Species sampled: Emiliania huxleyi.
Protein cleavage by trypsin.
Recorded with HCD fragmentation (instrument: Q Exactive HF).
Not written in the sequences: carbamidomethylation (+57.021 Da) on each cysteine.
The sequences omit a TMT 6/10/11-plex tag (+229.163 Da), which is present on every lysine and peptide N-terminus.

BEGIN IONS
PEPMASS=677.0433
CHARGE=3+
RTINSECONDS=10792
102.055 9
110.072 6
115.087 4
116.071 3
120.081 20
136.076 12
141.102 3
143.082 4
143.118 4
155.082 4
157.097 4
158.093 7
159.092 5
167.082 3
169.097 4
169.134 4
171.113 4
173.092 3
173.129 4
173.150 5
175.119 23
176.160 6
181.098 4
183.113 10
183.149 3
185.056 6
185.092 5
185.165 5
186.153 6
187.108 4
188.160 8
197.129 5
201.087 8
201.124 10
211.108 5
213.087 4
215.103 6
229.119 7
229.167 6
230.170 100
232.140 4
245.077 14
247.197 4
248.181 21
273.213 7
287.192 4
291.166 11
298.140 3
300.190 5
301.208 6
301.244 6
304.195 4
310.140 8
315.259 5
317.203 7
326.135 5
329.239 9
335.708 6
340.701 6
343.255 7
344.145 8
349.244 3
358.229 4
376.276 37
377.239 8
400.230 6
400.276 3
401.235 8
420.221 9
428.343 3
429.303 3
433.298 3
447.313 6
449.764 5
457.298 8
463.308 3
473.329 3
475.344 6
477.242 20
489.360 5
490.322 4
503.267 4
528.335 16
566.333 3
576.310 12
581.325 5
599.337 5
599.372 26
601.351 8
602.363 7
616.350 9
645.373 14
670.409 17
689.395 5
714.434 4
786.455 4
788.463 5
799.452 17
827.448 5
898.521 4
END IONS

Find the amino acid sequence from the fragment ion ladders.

The precursor appears at m/z 677.0433 with charge 3+; its neutral mass is 2028.108 Da.

y ions: C-terminus first, starting mass water plus a proton (19.018):
y1 175.119: +156.101 = R
y? 420.221: +245.102 = perhaps M + N (order unknown)
y? 477.242: +57.021 = G
y? 576.310: +99.068 = V
y? 689.395: +113.085 = L/I
y? 788.463: +99.068 = V
Spacing between the final y ion and MH+: 1240.65 = a gap, left open

b series, read from the N-terminus, starting from a proton (1.007):
b1 301.208: +300.201 = A with the terminal +229.16
b2 358.229: +57.021 = G
b3 457.298: +99.069 = V
b4 528.335: +71.037 = A
b5 599.372: +71.037 = A
b6 670.409: +71.037 = A
b7 799.452: +129.043 = E
b8 898.521: +99.069 = V

The complement of y 788.463 lies 343.14 from b 898.521: a gap, left open

These singly charged ions give only part of the sequence: AGVAAAEV[gap 343.14]VLVG[gap 245.102]R. L stands for leucine or isoleucine, which have the same mass.

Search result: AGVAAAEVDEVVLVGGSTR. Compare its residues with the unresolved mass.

The gap of 343.14 is DEV, calculated 343.138.
The gap of 245.102 is GST, calculated 245.101.
Its calculated mass is 2028.105 Da, and the precursor gives 2028.108.

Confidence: very high
Assigned peaks: 102.055 imm E | 158.093 y1-17 | 175.119 y1 | 230.170 tag ion | 273.213 a1 | 301.208 b1 | 326.135 internal EVD-18 | 344.145 internal EVD | 358.229 b2 | 420.221 y4 | 429.303 a3 | 457.298 b3 | 477.242 y5 | 528.335 b4 | 576.310 y6 | 599.372 b5 | 670.409 b6 | 689.395 y7 | 788.463 y8 | 799.452 b7 | 827.448 y17-18^2 | 898.521 b8